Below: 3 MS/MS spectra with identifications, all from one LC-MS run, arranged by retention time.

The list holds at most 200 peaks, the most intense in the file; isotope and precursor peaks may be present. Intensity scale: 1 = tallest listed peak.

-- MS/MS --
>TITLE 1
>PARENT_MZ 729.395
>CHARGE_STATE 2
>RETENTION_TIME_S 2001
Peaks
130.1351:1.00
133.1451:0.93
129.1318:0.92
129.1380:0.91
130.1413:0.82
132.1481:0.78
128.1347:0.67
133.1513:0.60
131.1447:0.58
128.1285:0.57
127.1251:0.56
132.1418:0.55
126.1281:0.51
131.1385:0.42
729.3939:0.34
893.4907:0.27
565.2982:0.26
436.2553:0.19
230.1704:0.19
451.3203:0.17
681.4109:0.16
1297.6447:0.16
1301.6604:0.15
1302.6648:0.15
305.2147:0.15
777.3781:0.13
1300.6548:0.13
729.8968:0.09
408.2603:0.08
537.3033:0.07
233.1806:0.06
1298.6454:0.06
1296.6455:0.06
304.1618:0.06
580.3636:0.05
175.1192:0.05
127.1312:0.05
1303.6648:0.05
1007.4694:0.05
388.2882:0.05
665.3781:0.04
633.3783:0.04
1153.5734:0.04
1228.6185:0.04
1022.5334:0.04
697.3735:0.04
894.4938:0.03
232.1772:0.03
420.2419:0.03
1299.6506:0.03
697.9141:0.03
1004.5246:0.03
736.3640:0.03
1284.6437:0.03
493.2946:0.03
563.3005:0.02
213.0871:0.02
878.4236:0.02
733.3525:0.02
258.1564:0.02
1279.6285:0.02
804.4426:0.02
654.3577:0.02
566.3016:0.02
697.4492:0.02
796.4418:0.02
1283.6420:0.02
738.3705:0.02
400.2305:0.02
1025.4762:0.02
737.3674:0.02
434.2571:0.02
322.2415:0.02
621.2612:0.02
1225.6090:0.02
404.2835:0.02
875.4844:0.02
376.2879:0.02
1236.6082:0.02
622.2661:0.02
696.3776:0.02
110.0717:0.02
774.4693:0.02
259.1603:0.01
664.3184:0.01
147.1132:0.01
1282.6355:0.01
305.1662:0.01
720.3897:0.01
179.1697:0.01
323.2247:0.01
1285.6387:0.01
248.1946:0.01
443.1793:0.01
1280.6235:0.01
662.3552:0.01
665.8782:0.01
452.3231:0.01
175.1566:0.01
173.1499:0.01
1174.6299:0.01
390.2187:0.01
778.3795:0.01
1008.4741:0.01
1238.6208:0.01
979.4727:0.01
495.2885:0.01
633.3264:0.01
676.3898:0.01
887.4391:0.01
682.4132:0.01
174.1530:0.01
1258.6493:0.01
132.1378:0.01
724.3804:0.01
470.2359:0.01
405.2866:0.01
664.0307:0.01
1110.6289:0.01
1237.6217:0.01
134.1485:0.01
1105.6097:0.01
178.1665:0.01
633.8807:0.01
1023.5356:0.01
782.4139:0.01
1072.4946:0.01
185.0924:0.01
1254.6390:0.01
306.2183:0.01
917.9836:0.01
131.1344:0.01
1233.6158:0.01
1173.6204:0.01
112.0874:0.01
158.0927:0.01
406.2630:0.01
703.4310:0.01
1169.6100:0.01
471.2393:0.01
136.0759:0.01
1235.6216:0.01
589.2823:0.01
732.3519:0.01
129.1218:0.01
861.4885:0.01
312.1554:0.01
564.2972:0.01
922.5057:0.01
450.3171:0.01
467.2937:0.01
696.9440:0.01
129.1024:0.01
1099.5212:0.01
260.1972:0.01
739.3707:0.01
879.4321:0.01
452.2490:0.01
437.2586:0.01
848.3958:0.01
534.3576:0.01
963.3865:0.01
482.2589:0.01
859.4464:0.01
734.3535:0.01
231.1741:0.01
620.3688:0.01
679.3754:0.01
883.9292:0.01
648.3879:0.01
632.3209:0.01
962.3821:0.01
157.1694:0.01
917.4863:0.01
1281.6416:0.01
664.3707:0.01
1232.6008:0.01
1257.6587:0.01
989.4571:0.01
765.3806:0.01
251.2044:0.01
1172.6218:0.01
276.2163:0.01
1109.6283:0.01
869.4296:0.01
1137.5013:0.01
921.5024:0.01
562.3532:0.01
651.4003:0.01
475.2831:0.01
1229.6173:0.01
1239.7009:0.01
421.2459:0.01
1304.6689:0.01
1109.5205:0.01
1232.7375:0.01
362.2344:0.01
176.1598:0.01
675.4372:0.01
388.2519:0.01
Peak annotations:
  130.1351 reporter
  133.1451 reporter
  129.1318 reporter
  129.1380 reporter
  130.1413 reporter
  132.1481 reporter
  128.1347 reporter
  133.1513 reporter
  131.1447 reporter
  128.1285 reporter
  127.1251 reporter
  132.1418 reporter
  126.1281 reporter
  131.1385 reporter
  729.3939 precursor(2+)
  893.4907 y(5)
  565.2982 b(2)
  436.2553 b(1)
  451.3203 y(1)
  681.4109 y(3)
  305.2147 tag ion
  777.3781 b(4)
  729.8968 precursor(2+) 13C
  408.2603 a(1)
  537.3033 a(2)
  580.3636 y(2)
  127.1312 reporter
  1007.4694 b(6)
  1022.5334 y(6)
  894.4938 y(5) 13C
  1004.5246 y(6)-18
  213.0871 internal PD
  878.4236 b(5)
  566.3016 b(2) 13C
  796.4418 y(4)
  875.4844 y(5)-18
  720.3897 precursor-18(2+)
  443.1793 internal EPDT
  662.3552 b(3)
  452.3231 y(1) 13C
  778.3795 b(4) 13C
  1008.4741 b(6) 13C
  979.4727 a(6)
  682.4132 y(3) 13C
  132.1378 reporter
  134.1485 reporter
  1023.5356 y(6) 13C
  185.0924 internal PD-28
  306.2183 tag ion 13C
  131.1344 reporter
  879.4321 b(5) 13C
  437.2586 b(1) 13C
  989.4571 b(6)-18
  562.3532 y(2)-18
Putative peptide: [+304.2071]-MEPDTEK[+304.2071]
Confidence: firm

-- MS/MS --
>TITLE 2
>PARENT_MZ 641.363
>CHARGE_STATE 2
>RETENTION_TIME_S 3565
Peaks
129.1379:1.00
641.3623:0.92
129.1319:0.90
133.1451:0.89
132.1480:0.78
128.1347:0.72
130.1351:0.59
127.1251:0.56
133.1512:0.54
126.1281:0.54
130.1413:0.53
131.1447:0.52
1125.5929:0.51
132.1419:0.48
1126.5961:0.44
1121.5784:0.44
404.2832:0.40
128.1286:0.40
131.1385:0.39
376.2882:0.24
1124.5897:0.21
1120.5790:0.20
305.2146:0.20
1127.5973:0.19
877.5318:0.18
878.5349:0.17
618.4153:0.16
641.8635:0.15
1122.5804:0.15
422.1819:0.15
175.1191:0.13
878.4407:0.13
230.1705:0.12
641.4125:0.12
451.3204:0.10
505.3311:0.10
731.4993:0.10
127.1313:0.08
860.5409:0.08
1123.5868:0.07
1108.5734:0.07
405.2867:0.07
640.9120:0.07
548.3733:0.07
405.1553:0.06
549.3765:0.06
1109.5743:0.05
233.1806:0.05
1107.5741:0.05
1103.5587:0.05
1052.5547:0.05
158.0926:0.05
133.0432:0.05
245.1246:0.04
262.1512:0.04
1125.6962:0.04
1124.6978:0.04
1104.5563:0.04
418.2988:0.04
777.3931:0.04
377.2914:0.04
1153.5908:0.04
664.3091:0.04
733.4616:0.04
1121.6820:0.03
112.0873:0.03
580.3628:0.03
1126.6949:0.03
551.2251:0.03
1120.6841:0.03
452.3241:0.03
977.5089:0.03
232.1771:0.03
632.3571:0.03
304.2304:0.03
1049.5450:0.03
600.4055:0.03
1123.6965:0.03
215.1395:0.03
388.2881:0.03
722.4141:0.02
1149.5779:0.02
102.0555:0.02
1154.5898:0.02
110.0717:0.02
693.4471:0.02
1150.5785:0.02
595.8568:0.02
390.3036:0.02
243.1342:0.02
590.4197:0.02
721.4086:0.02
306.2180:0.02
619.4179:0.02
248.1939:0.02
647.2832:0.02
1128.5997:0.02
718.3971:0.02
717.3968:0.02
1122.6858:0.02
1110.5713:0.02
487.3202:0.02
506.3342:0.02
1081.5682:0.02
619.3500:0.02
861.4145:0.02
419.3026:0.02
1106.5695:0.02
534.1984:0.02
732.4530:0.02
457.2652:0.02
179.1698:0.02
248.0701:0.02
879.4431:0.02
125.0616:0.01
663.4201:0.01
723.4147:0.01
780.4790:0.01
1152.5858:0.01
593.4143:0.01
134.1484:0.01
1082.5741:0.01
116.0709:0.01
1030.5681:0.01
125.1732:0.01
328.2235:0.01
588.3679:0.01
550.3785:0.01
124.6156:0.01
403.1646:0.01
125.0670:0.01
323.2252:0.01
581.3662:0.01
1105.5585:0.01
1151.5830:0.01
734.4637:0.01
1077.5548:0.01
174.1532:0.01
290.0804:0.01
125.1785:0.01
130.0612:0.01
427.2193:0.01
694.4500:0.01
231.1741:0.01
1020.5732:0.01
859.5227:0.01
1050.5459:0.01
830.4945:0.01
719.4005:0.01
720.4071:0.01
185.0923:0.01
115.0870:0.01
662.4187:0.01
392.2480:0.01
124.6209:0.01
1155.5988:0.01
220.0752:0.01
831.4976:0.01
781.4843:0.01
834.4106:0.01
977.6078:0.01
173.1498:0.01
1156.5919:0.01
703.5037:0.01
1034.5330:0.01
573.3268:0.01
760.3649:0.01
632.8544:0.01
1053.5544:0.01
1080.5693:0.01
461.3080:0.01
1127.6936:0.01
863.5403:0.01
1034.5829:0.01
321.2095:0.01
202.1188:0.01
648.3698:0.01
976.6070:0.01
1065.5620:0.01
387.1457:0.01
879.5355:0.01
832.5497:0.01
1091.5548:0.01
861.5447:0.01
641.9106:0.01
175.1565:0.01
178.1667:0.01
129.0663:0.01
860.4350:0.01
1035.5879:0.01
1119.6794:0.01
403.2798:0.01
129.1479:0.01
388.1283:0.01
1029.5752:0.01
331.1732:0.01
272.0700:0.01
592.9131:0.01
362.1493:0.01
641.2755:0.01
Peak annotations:
  129.1379 reporter
  641.3623 precursor(2+)
  129.1319 reporter
  133.1451 reporter
  132.1480 reporter
  128.1347 reporter
  130.1351 reporter
  127.1251 reporter
  133.1512 reporter
  126.1281 reporter
  130.1413 reporter
  131.1447 reporter
  132.1419 reporter
  404.2832 b(1)
  128.1286 reporter
  131.1385 reporter
  376.2882 a(1)
  305.2146 tag ion
  618.4153 b(3)
  641.8635 precursor(2+) 13C
  422.1819 y(3)
  175.1191 y(1)
  878.4407 y(7)
  505.3311 b(2)
  731.4993 b(4)
  127.1313 reporter
  860.5409 b(5)
  405.2867 b(1) 13C
  405.1553 y(3)-17
  158.0926 y(1)-17
  133.0432 immonium C(cam)
  245.1246 y(2)-17
  262.1512 y(2)
  777.3931 y(6)
  377.2914 a(1) 13C
  664.3091 y(5)
  112.0873 immonium R-17
  551.2251 y(4)
  632.3571 precursor-18(2+)
  600.4055 b(3)-18
  102.0555 immonium E
  590.4197 a(3)
  306.2180 tag ion 13C
  619.4179 b(3) 13C
  647.2832 y(5)-17
  487.3202 b(2)-18
  506.3342 b(2) 13C
  861.4145 y(7)-17
  534.1984 y(4)-17
  457.2652 internal TLLE
  879.4431 y(7) 13C
  134.1484 reporter
  328.2235 internal TLL
  403.1646 internal LEC[+57.0215]
  1020.5732 b(6)
  703.5037 a(4)
  760.3649 y(6)-17
  632.8544 precursor-18(2+) 13C
  832.5497 a(5)
  861.5447 b(5) 13C
  860.4350 y(7)-18
Putative peptide: [+304.2071]-VTLLEC[+57.0215]SR
Confidence: firm

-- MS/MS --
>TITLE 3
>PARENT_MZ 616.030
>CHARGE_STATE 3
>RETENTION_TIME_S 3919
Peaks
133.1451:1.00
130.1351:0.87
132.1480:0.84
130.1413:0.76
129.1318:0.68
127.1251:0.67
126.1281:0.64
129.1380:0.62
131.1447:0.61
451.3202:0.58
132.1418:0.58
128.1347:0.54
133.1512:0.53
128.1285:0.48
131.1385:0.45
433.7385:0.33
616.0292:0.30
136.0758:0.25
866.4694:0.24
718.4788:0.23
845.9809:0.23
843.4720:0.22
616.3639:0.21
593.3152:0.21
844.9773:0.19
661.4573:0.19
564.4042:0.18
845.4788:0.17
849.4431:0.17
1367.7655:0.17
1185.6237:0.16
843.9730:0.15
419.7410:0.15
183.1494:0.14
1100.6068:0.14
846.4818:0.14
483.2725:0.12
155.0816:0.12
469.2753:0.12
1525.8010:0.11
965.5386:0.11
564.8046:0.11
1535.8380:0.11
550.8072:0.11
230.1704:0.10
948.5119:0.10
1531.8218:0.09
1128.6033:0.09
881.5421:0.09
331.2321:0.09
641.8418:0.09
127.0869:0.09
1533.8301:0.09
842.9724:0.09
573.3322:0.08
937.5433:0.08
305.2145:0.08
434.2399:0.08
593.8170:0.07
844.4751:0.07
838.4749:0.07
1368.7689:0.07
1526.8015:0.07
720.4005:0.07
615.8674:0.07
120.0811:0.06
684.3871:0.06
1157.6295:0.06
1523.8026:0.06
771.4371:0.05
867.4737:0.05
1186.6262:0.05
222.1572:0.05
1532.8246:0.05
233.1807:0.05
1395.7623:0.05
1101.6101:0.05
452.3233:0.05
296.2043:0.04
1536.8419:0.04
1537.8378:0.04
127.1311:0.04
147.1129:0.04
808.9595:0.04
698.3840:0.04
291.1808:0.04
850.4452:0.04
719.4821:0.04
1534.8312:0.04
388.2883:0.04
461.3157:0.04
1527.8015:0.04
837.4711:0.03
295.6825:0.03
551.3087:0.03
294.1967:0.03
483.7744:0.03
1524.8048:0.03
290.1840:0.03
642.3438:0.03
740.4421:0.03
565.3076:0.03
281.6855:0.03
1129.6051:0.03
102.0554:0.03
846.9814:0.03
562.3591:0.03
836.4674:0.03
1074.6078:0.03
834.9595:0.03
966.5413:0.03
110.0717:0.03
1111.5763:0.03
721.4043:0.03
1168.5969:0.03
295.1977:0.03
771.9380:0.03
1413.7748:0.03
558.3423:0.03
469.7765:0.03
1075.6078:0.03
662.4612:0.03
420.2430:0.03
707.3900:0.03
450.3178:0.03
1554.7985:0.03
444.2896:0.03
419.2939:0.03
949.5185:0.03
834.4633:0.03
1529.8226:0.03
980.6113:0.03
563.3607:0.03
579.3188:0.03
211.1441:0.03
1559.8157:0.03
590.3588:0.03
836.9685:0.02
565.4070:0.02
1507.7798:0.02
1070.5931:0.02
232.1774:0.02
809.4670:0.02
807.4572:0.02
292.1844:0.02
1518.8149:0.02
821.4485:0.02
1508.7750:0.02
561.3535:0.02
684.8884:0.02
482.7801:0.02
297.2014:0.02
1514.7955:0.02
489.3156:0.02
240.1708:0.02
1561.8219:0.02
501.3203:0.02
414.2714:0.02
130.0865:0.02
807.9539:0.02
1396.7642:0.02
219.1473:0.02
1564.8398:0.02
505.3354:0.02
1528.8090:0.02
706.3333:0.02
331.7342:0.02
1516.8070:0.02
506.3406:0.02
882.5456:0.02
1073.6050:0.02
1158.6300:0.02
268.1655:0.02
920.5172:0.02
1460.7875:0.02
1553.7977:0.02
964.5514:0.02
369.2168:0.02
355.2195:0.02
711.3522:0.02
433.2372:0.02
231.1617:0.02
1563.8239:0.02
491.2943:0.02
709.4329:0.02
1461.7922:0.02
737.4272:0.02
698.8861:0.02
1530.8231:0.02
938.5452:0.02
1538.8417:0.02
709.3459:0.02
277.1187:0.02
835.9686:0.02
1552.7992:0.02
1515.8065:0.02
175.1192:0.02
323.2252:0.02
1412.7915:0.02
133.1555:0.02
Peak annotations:
  133.1451 reporter
  130.1351 reporter
  132.1480 reporter
  130.1413 reporter
  129.1318 reporter
  127.1251 reporter
  126.1281 reporter
  129.1380 reporter
  131.1447 reporter
  451.3202 y(1)
  132.1418 reporter
  128.1347 reporter
  133.1512 reporter
  128.1285 reporter
  131.1385 reporter
  433.7385 b(4)(2+)
  616.0292 precursor(3+)
  136.0758 immonium Y
  866.4694 b(4)
  718.4788 y(4)
  616.3639 precursor(3+) 13C
  593.3152 b(7)(2+)
  661.4573 y(3)
  564.4042 y(2)
  849.4431 b(4)-17
  1367.7655 y(9)-18
  1185.6237 b(7)
  183.1494 internal PI-28
  1100.6068 a(6)
  483.2725 b(5)(2+)
  155.0816 internal GP
  965.5386 b(5)
  564.8046 b(6)(2+)
  948.5119 b(5)-17
  1128.6033 b(6)
  881.5421 y(5)
  331.2321 y(3)(2+)
  641.8418 b(8)(2+)
  127.0869 internal GP-28
  573.3322 b(2)-17
  937.5433 a(5)
  305.2145 tag ion
  434.2399 b(4)(2+) 13C
  593.8170 b(7)(2+) 13C
  838.4749 a(4)
  1368.7689 y(9)-18 13C
  720.4005 b(3)-17
  120.0811 immonium F
  684.3871 y(9)-18(2+)
  1157.6295 a(7)
  867.4737 b(4) 13C
  1186.6262 b(7) 13C
  1395.7623 b(9)
  1101.6101 a(6) 13C
  452.3233 y(1) 13C
  127.1311 reporter
  698.3840 b(9)(2+)
  850.4452 b(4)-17 13C
  719.4821 y(4) 13C
  461.3157 b(1)
  295.6825 b(2)(2+)
  483.7744 b(5)(2+) 13C
  642.3438 b(8)(2+) 13C
  565.3076 b(6)(2+) 13C
  1129.6051 b(6) 13C
  102.0554 immonium E
  562.3591 a(2)
  966.5413 b(5) 13C
  1111.5763 b(6)-17
  721.4043 b(3)-17 13C
  1168.5969 b(7)-17
  662.4612 y(3) 13C
  949.5185 b(5)-17 13C
  980.6113 y(6)
  211.1441 internal PI
  590.3588 b(2)
  565.4070 y(2) 13C
  684.8884 y(9)-18(2+) 13C
  1396.7642 b(9) 13C
  331.7342 y(3)(2+) 13C
  882.5456 y(5) 13C
  1158.6300 a(7) 13C
  268.1655 internal GPI
  369.2168 b(3)(2+)
  231.1617 b(1)(2+)
  709.4329 a(3)
  737.4272 b(3)
  698.8861 b(9)(2+) 13C
  938.5452 a(5) 13C
  277.1187 internal EF
  133.1555 reporter
Putative peptide: [+304.2071]-REFEVYGPIK[+304.2071]
Confidence: firm

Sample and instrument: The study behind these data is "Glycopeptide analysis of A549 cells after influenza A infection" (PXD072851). Sample conditions: organism: Homo sapiens; influenza A virus; strain: A549; material: cells; fraction: F13. The enzyme used for digestion was trypsin. Ions fragmented via HCD.